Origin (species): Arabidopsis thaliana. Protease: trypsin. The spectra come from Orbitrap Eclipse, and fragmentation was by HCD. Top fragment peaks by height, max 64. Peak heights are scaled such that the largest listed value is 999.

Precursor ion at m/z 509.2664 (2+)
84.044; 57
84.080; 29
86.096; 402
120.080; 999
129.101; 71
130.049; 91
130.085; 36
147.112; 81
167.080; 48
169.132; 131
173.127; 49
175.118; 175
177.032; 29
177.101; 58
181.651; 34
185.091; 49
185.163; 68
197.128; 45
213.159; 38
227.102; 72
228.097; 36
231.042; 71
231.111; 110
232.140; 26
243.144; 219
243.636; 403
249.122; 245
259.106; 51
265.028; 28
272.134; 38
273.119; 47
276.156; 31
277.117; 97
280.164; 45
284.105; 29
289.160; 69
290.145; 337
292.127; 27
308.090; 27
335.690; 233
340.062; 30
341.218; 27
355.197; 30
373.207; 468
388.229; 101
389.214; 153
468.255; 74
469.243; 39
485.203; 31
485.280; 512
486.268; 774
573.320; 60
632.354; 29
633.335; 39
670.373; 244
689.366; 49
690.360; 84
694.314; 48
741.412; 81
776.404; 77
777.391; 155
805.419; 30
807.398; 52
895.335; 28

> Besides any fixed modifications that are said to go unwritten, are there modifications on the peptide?
None.

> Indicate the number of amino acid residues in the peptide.
9 amino acid residues.

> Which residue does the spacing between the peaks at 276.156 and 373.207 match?
Difference 97.051, in line with proline (P) (residue mass 97.053).

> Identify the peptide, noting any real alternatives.
  EFAPSIPEK: 99%

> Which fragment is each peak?
E-H2O immonium at 84.044, K-NH3 immonium at 84.080, L/I immonium at 86.096, F immonium at 120.080, y1-H2O at 129.101, y1-NH3 at 130.085, y1 at 147.112, a2 at 249.122, b2-H2O at 259.106, y2 at 276.156, b2 at 277.117, y6²⁺ at 335.690, y3-H2O at 355.197, y3 at 373.207, y5 at 573.320, y6 at 670.373, y7 at 741.412

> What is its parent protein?
Malate dehydrogenase 1, cytoplasmic (MDH1, P93819), residues 143 to 151; number of other genes with the same peptide: 7.

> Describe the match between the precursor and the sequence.
The theoretical value, m/z 509.2662, yields a relative error of +0.4 ppm.

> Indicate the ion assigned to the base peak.
m/z 120.080 corresponds to F immonium, i.e. the immonium ion of phenylalanine.